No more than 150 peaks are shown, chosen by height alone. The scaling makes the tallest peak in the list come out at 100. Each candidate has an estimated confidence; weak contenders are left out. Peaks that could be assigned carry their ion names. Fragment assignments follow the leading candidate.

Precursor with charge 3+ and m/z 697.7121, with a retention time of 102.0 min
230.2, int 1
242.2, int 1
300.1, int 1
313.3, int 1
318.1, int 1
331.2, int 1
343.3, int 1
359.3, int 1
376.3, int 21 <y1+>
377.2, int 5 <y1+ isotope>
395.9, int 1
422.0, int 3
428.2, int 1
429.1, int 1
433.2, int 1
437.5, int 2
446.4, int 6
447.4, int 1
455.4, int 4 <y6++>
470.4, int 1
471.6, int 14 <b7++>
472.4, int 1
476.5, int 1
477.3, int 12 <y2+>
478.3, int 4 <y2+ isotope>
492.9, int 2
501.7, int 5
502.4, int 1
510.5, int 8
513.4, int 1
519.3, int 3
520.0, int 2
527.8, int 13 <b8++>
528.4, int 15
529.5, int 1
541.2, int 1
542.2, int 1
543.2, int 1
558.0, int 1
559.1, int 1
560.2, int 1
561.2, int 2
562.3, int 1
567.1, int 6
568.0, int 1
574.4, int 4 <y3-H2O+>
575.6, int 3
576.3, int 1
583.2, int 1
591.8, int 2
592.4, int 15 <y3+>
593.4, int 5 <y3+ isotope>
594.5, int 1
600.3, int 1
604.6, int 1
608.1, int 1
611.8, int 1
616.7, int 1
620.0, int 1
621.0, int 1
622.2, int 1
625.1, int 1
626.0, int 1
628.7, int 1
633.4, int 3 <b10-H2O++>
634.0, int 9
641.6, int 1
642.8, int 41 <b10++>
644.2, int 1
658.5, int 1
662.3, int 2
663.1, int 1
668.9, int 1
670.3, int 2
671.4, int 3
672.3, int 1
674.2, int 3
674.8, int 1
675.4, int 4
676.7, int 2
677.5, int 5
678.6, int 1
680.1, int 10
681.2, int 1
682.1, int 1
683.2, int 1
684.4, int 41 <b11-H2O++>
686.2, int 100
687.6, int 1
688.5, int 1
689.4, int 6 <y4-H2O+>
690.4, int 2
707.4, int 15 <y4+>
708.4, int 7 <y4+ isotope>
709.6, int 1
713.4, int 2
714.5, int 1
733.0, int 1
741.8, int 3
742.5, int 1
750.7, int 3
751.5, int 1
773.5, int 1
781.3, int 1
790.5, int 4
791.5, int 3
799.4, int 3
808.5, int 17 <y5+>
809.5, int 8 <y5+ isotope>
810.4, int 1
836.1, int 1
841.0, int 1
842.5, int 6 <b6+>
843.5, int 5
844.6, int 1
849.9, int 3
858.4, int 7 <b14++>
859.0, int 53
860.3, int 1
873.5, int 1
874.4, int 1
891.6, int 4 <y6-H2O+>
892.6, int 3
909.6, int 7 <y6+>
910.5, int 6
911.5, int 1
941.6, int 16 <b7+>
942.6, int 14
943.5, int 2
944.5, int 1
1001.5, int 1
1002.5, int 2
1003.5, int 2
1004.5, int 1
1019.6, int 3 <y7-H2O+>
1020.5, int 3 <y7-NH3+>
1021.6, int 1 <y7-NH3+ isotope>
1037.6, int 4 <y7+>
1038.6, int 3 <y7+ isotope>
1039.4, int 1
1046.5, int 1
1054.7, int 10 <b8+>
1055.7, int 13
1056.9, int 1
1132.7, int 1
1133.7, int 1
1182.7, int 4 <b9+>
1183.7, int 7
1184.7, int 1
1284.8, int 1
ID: (+229.16)-PGESLEVIQTTDDTK(+229.16)
How sure: almost certain
Chemical formula: C84[13C]8H153N19[15N]2O33
Mass error: -0.2 ppm
Cleavages seen: 9 of 14
Protein's organism: Homo sapiens
Residues the ladder does not order: P1-E6

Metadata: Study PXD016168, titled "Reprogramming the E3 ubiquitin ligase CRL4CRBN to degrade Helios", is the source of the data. Organism: Homo sapiens. The protease here was trypsin. Fragmentation by CID; spectra measured on Orbitrap Fusion Lumos. Low-resolution MS/MS; allow 0.5 m/z on fragment masses.